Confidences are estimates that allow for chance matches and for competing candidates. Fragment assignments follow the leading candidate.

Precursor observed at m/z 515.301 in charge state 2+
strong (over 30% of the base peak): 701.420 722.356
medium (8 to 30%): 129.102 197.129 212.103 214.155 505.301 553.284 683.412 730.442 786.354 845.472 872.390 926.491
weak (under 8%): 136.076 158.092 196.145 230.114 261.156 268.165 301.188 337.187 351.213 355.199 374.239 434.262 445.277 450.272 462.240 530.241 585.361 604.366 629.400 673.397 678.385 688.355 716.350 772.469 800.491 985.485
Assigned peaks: y4 = 434.262, y5 +A = 505.301, y6 +V = 604.366, y7 +P = 701.420, y7 2+ = 351.213, y8 +V = 800.491, b3 +ASA = 230.114, y1-H2O = 129.102, y7-H2O = 683.412, b3-H2O = 212.103, int(VP) = 197.129, int(AVP) = 268.165, int(SAVP) = 355.199
Peptide: ASAVPVASLSK (0.99)
Formula: C45H80N12O15 | Explained intensity: 50% | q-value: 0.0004 | Observed mass: 1028.587 Da

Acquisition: The sample originates from Polytomella sp. SAG 198.80. Digestion was done with trypsin. The instrument in this experiment was Q Exactive HF.